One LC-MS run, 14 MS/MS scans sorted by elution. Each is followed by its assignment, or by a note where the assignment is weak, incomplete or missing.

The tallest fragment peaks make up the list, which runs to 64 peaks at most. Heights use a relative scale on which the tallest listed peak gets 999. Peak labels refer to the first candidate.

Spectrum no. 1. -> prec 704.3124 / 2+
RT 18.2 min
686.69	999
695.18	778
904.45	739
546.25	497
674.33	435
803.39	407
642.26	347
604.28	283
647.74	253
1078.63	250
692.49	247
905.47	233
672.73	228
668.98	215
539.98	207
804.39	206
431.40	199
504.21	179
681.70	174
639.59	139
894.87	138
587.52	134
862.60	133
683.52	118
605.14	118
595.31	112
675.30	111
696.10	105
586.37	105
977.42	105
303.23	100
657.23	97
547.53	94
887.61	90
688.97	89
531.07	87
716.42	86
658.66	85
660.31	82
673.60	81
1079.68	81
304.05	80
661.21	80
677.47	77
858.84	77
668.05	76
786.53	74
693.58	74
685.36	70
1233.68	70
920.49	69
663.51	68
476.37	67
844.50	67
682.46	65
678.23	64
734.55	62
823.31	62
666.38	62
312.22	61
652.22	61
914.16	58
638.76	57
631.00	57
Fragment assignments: nothing assigned
Peptide call: none found
Measured neutral mass: 1406.610 Da

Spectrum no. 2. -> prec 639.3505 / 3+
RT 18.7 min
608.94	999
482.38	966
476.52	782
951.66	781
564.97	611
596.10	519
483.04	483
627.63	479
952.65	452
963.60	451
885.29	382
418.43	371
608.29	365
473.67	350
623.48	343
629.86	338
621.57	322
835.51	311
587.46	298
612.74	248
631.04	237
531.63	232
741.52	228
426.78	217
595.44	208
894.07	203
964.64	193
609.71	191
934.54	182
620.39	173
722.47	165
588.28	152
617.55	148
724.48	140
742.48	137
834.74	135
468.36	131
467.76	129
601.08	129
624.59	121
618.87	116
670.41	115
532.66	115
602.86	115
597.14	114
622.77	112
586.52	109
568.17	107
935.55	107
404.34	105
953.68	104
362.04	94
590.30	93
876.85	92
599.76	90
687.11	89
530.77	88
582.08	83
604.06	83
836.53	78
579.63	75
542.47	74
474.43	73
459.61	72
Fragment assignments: 894.07 = y17 2+ | 722.47 = b7 | 362.04 = b7 2+ | 835.51 = b8 +I | 418.43 = b8 2+ | 963.60 = b9 +Q | 482.38 = b9 2+ | 530.77 = b10 2+ +P | 587.46 = b11 2+ +L | 687.11 = b13 2+ +AQ | 834.74 = b16 2+ +SHA | 885.29 = b17 2+ +T | 836.53 = b8 isotope | 964.64 = b9 isotope
Peptide call: KGQHAAEIQPLAQSHATK picked at isotope +1 - 35%
Measured neutral mass: 1915.030 Da (M+1 peak)

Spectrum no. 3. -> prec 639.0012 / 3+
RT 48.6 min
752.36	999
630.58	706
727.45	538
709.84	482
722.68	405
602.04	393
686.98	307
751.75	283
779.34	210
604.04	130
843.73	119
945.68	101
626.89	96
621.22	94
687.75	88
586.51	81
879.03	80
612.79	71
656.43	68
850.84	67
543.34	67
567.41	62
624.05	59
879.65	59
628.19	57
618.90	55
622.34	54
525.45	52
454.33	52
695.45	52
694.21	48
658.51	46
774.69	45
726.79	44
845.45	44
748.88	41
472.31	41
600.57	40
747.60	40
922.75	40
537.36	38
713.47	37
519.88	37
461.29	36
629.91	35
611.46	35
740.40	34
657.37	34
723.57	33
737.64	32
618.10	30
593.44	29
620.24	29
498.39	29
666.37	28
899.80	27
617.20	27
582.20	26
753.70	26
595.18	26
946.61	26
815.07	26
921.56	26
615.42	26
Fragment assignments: 845.45 = y7 | 602.04 = y10 2+ +ENN | 630.58 = y11 2+ +G | 686.98 = y12 2+ +L | 722.68 = y13 2+ +A | 779.34 = y14 2+ +L | 843.73 = y15 2+ +E | 586.51 = y16 3+ +A | 472.31 = b5 | 543.34 = b6 +A | 656.43 = b7 +L | 621.22 = y11-H2O 2+ | 657.37 = b7 isotope
Peptide call: ASAELALGENNEVLK[Carbamidomethyl]SGR - 60% or ASAELALGENNE[Carbamidomethyl]VLKSGR - 10%
These differ only in where the modification sits.
Measured neutral mass: 1913.982 Da

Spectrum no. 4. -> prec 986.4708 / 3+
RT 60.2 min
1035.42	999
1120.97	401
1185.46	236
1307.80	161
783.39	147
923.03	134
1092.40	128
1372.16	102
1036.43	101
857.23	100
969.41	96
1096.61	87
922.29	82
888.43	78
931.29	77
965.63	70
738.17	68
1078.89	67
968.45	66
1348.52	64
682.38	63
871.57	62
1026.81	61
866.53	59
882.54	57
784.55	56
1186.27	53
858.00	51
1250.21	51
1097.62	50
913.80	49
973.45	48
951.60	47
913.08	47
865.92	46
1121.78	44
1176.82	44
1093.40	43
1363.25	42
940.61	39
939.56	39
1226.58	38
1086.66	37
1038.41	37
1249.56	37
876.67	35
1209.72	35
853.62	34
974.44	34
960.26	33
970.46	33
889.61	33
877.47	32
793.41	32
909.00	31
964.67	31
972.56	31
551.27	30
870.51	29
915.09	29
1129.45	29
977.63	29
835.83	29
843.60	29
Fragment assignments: 551.27 = y5 | 682.38 = y6 +M | 783.39 = y7 +T | 882.54 = y8 +V | 1096.61 = y10 +IT | 1209.72 = y11 +L | 1035.42 = y18 2+ | 1092.40 = y19 2+ +N | 1120.97 = y20 2+ +G | 1185.46 = y21 2+ +E | 1250.21 = y22 2+ +E | 1307.80 = y23 2+ +D | 1372.16 = y24 2+ +E | 888.43 = b8 | 1226.58 = b11 +PQL | 968.45 = b9-NH3 | 784.55 = y7 isotope | 889.61 = b8 isotope | 1097.62 = y10 isotope
Peptide call: LTEDEEGNPQLQQHQ[Deamidated]LITVTMSSDSR - 35% or LTEDEEGNPQLQQ[Deamidated]HQLITVTMSSDSR - 25% or LTEDEEGNPQLQ[Deamidated]QHQLITVTMSSDSR - 20%
These differ only in where the modification sits.
Measured neutral mass: 2956.391 Da

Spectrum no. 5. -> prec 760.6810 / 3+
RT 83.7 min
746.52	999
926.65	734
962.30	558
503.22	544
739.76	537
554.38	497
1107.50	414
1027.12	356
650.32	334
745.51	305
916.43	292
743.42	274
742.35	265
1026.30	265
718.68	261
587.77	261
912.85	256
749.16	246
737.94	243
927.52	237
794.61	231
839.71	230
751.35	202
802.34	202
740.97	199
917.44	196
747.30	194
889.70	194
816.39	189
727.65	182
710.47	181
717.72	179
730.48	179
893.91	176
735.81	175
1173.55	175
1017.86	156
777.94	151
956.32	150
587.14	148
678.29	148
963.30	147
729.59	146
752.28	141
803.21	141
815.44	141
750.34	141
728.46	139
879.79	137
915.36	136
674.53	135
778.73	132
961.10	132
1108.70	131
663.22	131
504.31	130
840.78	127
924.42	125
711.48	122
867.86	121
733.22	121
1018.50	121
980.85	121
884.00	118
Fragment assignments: 503.22 = y4 | 650.32 = y5 +F | 1107.50 = y9 | 554.38 = y9 2+ | 926.65 = y15 2+ | 962.30 = y16 2+ +A | 1173.55 = b10 | 889.70 = b15 2+ | 504.31 = y4 isotope
Peptide call: [Carbamyl]-GKEAPFTHFDPSC[Carbamidomethyl]LFPAC[Carbamidomethyl]R - 25% or GK[Carbamyl]EAPFTHFDPSC[Carbamidomethyl]LFPAC[Carbamidomethyl]R - 15%
These differ only in where the modification sits.
Measured neutral mass: 2279.021 Da

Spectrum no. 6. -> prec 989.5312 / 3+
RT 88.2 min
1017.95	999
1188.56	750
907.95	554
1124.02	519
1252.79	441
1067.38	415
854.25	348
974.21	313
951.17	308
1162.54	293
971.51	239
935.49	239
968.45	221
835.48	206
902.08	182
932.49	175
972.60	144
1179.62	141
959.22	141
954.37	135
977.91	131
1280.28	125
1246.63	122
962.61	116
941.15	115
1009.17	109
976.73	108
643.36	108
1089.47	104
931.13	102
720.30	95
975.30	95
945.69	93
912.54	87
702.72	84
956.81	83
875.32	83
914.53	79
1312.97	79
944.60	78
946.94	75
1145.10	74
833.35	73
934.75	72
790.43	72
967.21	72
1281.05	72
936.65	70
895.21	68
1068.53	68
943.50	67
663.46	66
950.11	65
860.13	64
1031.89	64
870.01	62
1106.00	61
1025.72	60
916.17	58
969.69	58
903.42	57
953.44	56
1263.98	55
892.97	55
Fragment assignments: 643.36 = y6 | 790.43 = y7 +F | 903.42 = y8 +L | 663.46 = y11 2+ +REH | 1017.95 = y18 2+ | 1067.38 = y19 2+ +V | 1124.02 = y20 2+ +L | 1188.56 = y21 2+ +E | 1252.79 = y22 2+ +K | 951.17 = y25 3+ +FAE | 720.30 = b6 | 833.35 = b7 +L | 932.49 = b8 +V | 1089.47 = b19 2+ | 1162.54 = b20 2+ +F | 907.95 = b24 3+ | 941.15 = b25 3+ +V | 1009.17 = y18-H2O 2+ | 914.53 = b8-H2O
Peptide call: DFAEKELVPIAAQ[Deamidated]LDREHLFPTAQVK - 50% or DFAEKELVPIAAQLDREHLFPTAQVK picked at isotope +1 - 40%
Either deamidation, or the instrument picked a heavier isotope.
From protein: Short-chain specific acyl-CoA dehydrogenase, mitochondrial (Acads, Q07417) | Position in protein: 47-72 | Measured neutral mass: 2965.572 Da

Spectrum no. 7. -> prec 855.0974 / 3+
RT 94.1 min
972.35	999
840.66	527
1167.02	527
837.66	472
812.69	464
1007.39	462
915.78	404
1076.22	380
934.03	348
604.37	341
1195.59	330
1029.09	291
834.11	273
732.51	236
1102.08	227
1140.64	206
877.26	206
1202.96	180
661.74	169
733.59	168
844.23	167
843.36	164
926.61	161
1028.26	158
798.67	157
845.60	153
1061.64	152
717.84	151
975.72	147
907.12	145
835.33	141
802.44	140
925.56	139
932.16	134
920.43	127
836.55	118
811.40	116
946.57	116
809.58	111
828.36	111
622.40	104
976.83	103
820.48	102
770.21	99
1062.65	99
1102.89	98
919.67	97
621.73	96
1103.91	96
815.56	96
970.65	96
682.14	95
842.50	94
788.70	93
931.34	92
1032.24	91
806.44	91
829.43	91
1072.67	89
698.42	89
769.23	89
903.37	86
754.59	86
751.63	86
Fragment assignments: 604.37 = y5 | 732.51 = y6 +K | 845.60 = y7 +I | 946.57 = y8 +T | 1061.64 = y9 +D | 877.26 = y15 2+ | 1007.39 = y17 2+ +FL | 698.42 = b5 | 811.40 = b6 +L | 925.56 = b7 +N | 621.73 = b10 2+ +TTD | 809.58 = b13 2+ +FLD | 1062.65 = y9 isotope
Peptide call: LNEH[Carbamidomethyl]FLNTTDFLDTIKSNLDR - 50% or [Carbamidomethyl]-LNEHFLNTTDFLDTIKSNLDR - 10% or LNE[Carbamidomethyl]HFLNTTDFLDTIKSNLDR - 10%
These differ only in where the modification sits.
Measured neutral mass: 2562.270 Da

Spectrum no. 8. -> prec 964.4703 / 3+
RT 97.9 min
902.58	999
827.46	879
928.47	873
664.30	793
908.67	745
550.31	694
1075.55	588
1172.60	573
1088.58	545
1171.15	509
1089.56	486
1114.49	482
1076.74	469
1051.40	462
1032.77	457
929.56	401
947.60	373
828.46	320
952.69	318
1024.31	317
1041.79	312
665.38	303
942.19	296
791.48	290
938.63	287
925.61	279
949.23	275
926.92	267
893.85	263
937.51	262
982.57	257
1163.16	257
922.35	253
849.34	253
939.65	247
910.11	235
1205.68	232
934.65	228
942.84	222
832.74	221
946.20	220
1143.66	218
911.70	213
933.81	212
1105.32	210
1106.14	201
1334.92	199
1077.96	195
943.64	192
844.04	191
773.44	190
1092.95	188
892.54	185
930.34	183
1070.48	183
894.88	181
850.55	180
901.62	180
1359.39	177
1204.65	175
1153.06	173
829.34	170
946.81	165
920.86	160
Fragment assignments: 550.31 = y4 | 664.30 = y5 +N | 827.46 = y6 +Y | 928.47 = y7 +T | 1075.55 = y8 +F | 1204.65 = y9 +E | 1143.66 = y20 2+ | 791.48 = b7 | 1088.58 = b10 +PTV | 844.04 = b16 2+ | 908.67 = b17 2+ +E | 1032.77 = b19 2+ +FT | 1171.15 = b21 2+ +YN | 773.44 = b7-H2O | 665.38 = y5 isotope | 828.46 = y6 isotope | 929.56 = y7 isotope | 1076.74 = y8 isotope
Peptide call: EKYAIGEPTVPSTLAEEFTYNPFMR picked at isotope +1 - 80%
Measured neutral mass: 2890.389 Da (M+1 peak)

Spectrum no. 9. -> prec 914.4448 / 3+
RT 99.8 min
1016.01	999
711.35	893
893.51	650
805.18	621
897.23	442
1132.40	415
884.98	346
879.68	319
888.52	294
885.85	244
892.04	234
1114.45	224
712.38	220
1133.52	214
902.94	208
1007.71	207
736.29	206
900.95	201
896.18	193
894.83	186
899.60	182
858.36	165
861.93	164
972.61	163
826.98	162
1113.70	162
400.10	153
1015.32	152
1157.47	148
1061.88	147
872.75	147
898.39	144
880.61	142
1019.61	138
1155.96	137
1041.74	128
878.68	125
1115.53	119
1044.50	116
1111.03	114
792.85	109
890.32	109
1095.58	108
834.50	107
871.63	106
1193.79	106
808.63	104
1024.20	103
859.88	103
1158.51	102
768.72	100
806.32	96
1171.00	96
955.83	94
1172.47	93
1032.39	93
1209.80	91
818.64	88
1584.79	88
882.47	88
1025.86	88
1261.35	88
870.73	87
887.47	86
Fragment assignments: 400.10 = y3 +PQR | 711.35 = y6 +PVD | 858.36 = y7 +F | 972.61 = y8 +N | 1157.47 = y10 +NA | 805.18 = y14 2+ | 861.93 = y15 2+ +L | 1041.74 = y18 2+ +TEE | 1172.47 = y20 2+ +YV | 890.32 = b7 | 1132.40 = b9 +EL | 736.29 = b12 2+ +PQ[Deamidated]L | 1584.79 = b13 +I | 792.85 = b13 2+ | 884.98 = b15 2+ +NA | 1016.01 = b17 2+ +NF | 1114.45 = b9-H2O or b19 2+ | 712.38 = y6 isotope | 1133.52 = b9 isotope | 1158.51 = y10 isotope
Peptide call: M[Oxidation]YSYVTEELPQ[Deamidated]LINANFPVDPQR - 80%
Measured neutral mass: 2740.313 Da

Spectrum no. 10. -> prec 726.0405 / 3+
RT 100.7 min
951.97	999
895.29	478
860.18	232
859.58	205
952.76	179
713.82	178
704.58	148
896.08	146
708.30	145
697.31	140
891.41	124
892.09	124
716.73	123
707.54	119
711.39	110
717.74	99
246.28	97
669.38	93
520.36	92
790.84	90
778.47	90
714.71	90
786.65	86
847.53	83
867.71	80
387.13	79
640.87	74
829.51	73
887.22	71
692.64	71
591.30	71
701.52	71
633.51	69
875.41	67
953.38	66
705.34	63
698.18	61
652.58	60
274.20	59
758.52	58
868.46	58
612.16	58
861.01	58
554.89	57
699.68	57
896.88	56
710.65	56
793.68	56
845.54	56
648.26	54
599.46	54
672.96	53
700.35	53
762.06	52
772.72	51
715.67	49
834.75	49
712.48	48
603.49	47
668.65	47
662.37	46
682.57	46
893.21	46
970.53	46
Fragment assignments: 520.36 = y4 | 633.51 = y5 +L | 704.58 = y12 2+ | 859.58 = y14 2+ +YF | 895.29 = y15 2+ +A | 951.97 = y16 2+ +L | 274.20 = b2 +C[Carbamidomethyl]L | 387.13 = b3 +L | 707.54 = b12 2+
Peptide call: C[Carbamidomethyl]LLAYFLDKSSDELPYLK picked at isotope +1 - 65%
Measured neutral mass: 2175.100 Da (M+1 peak)

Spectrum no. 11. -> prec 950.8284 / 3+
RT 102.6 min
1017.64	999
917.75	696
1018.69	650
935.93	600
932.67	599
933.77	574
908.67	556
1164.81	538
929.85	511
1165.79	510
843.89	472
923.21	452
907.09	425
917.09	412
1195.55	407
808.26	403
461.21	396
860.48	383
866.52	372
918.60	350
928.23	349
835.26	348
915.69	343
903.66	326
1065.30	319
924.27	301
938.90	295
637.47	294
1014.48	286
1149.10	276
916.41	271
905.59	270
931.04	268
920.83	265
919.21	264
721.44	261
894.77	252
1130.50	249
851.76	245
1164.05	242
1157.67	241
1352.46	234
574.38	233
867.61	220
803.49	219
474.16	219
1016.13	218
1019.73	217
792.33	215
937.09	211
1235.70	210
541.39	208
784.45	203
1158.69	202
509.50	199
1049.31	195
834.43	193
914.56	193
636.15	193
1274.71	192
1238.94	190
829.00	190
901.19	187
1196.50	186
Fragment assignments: 461.21 = y4 | 574.38 = y5 +L | 721.44 = y6 +F | 1017.64 = y9 +APQ | 509.50 = y9 2+ | 1164.81 = y10 +F | 1235.70 = y11 +A | 1157.67 = b11 | 808.26 = b15 2+ | 843.89 = b16 2+ +A | 917.75 = b17 2+ +F | 1195.55 = b22 2+ | 914.56 = b9-NH3 | 1018.69 = y9 isotope | 1158.69 = b11 isotope
Peptide call: AGLSLKDMDLIDVN[Deamidated]EAFAPQFLSVQK - 30% or AGLSLKDMDLIDVNEAFAPQFLSVQK picked at isotope +1 - 15%
Measured neutral mass: 2849.463 Da

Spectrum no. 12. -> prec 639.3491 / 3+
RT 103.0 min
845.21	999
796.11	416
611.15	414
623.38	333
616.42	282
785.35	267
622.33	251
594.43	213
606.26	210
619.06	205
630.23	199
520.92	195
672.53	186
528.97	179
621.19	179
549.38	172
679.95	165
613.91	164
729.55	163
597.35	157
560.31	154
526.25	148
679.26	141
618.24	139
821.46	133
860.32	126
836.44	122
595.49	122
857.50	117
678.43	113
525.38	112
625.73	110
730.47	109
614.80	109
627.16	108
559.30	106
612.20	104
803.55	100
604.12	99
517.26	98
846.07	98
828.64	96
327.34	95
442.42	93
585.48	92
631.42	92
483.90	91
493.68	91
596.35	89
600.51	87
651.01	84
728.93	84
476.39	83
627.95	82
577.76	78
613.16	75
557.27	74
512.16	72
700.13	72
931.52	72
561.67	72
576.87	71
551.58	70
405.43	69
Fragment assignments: nothing assigned
Peptide call: unknown
Measured neutral mass: 1915.025 Da

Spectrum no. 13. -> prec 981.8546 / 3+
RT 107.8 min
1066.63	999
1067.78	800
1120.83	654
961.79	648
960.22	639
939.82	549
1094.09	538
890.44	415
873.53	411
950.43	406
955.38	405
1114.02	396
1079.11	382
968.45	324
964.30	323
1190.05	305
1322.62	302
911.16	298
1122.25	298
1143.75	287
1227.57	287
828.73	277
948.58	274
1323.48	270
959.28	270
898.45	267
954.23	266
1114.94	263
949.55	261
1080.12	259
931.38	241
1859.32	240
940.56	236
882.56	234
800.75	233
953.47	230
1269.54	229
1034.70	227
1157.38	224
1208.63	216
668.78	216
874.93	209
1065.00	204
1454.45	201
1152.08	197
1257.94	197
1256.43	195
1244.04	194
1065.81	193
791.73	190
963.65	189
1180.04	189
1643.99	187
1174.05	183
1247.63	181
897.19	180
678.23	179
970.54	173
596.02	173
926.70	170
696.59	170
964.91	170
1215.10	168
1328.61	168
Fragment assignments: 1066.63 = y11 | 926.70 = y18 2+ | 1065.00 = y20 2+ +LY | 882.56 = b18 2+ | 1257.94 = b26 2+ | 873.53 = b18-H2O 2+ | 1067.78 = y11 isotope
Peptide call: GSALSGASSPLYPLEVSFLPEAGLAVQGPK picked at isotope +1 - 15% or GSALSGASSPLYPLEVSFLPEAGLAVQ[Deamidated]GPK - 15%
Either deamidation, or the instrument picked a heavier isotope.
Measured neutral mass: 2942.542 Da (M+1 peak)

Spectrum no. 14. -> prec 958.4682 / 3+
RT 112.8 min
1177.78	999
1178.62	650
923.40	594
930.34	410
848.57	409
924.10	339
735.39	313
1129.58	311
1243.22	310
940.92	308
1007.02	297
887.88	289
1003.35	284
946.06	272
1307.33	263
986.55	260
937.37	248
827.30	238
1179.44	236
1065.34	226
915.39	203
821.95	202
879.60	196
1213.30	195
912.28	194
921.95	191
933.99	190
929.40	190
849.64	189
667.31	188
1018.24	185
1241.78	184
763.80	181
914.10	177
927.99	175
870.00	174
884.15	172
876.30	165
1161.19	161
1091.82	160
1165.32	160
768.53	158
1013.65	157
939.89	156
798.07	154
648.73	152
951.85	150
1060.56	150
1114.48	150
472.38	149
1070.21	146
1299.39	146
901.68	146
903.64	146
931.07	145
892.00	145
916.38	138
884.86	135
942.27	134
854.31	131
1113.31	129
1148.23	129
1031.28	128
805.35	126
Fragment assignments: nothing assigned
Peptide call: no peptide assigned
Measured neutral mass: 2872.383 Da

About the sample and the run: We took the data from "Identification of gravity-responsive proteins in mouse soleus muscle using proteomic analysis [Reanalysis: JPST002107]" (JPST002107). Species sampled: Mus musculus. Soleus muscle proteins, apparently split into soluble and insoluble fractions, tryptic digestion, LC-MS/MS data-dependent acquisition on LTQ Orbitrap Elite; Mascot search against UniProt, 1% FDR; label-free quantification in Progenesis. Digestion protease: trypsin. Mass spectrometer LTQ Orbitrap Elite, fragmentation CID. Expect fragment mass errors of up to 0.5 m/z.